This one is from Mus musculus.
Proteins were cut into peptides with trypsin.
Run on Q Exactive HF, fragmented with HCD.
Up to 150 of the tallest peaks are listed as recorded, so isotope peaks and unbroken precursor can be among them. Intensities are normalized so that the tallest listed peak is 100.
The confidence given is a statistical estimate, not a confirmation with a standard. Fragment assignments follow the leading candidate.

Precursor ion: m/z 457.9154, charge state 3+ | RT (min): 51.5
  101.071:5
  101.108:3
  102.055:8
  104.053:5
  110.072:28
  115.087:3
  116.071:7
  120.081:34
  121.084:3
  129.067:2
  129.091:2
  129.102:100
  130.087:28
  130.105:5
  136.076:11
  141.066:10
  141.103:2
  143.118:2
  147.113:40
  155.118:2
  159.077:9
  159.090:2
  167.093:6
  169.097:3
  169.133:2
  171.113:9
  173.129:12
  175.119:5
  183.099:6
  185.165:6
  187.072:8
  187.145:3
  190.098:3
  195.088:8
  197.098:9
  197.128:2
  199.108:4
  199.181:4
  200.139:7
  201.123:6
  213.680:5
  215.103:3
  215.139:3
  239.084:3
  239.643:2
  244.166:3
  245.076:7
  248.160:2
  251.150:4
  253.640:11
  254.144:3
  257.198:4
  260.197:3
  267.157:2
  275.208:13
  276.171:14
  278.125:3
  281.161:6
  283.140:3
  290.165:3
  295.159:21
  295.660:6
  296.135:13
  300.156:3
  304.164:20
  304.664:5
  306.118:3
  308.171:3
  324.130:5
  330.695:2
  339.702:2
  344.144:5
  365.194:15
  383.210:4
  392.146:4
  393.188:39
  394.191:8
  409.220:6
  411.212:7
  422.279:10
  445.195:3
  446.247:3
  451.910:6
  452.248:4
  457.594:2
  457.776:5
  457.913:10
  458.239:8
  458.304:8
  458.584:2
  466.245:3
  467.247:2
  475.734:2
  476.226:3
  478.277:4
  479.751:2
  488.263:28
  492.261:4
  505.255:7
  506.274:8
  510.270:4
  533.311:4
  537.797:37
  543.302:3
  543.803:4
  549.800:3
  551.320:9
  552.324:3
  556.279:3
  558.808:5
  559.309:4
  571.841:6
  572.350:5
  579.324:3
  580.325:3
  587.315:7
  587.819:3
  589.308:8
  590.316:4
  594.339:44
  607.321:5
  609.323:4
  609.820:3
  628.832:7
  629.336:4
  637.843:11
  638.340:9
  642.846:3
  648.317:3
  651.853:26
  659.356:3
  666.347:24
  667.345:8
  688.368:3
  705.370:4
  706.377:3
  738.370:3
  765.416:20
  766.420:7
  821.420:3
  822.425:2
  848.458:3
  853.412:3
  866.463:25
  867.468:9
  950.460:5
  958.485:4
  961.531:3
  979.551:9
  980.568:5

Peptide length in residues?
Its length is 12 residues.

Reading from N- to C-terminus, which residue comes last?
K, that is, lysine.

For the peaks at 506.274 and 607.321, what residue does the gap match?
The interval measures 101.047 and matches threonine (T), residue mass 101.048.

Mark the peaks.
147.113 y1 +K | 275.208 y2 +K | 422.279 y3 +F | 551.320 y4 +E | 666.347 y5 +D | 765.416 y6 +V | 383.210 y6++ | 866.463 y7 +T | 979.551 y8 +L | 558.808 y9++ +H | 587.315 y10++ +G | 637.843 y11++ +T | 199.108 b2 +PT | 393.188 b4 +GH | 197.098 b4++ | 506.274 b5 +L | 253.640 b5++ | 607.321 b6 +T | 304.164 b6++ | 821.420 b8 +VD | 411.212 b8++ | 950.460 b9 +E | 475.734 b9++ | 129.102 y1-H2O | 130.087 y1-NH3 | 257.198 y2-H2O | 533.311 y4-H2O | 267.157 y4-H2O++ | 848.458 y7-H2O | 961.531 y8-H2O | 549.800 y9-H2O++ | 628.832 y11-H2O++ | 488.263 b5-H2O | 589.308 b6-H2O | 295.159 b6-H2O++ | 171.113 a2 | 365.194 a4 | 478.277 a5 | 579.324 a6 | 451.910 prec-H2O+++ | 457.913 prec+++ | 141.066 int. TG-H2O | 159.077 int. TG | 167.093 int. GH-CO | 173.129 int. TV-CO | 187.145 int. LT-CO | 195.088 int. GH | 197.128 int. LT-H2O | 201.123 int. TV | 215.103 int. VD | 215.139 int. LT | 245.076 int. DE | 251.150 int. HL | 276.171 int. FK | 278.125 int. TGH-H2O | 296.135 int. TGH | 308.171 int. GHL | 344.144 int. VDE | 392.146 int. DEF | 409.220 int. TGHL | 445.195 int. TVDE | 101.108 immonium K | 102.055 immonium E | 110.072 immonium H | 120.081 immonium F | 121.084 immonium F 13C | 130.105 y1-H2O 13C | 254.144 b5++ 13C | 295.660 b6-H2O++ 13C | 304.664 b6++ 13C | 394.191 b4 13C | 452.248 prec-H2O+++ 13C | 552.324 y4 13C | 559.309 y9++ 13C | 587.819 y10++ 13C | 590.316 b6-H2O 13C | 629.336 y11-H2O++ 13C | 638.340 y11++ 13C | 667.345 y5 13C | 766.420 y6 13C | 822.425 b8 13C | 867.468 y7 13C

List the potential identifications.
PTGHLTVDEFKK
Confidence: 99%
Other possibilities: none close

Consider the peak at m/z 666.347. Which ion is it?
The annotation at m/z 666.347 is y5, which stands for the last 5 residues (DEFKK), charge 1+.

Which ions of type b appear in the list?
b2, b4, b5, b6, b8 and b9.

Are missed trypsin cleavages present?
Number missed: 1, directly after K11.

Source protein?
Hippocalcin-like protein 1 (Hpcal1, P62748), residues 39 to 50.